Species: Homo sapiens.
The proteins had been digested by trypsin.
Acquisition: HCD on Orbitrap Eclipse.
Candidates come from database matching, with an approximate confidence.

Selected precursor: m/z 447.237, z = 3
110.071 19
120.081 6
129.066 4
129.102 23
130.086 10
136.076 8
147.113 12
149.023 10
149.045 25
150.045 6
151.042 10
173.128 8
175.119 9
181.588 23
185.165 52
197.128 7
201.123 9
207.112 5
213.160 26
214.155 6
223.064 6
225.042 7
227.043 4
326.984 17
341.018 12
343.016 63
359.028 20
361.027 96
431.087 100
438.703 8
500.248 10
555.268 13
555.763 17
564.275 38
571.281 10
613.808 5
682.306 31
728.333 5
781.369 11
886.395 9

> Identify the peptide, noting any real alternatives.
LVQISAHSDQNK - 99%

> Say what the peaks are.
110.071,immonium H
129.102,y1-H2O
130.086,y1-NH3
147.113,y1
185.165,a2
213.160,b2
500.248,y9^2
555.268,y10-H2O^2
555.763,y10-NH3^2
564.275,y10^2
613.808,y11^2
728.333,y6
781.369,y7-H2O
886.395,y8

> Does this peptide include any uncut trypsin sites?
Zero missed sites.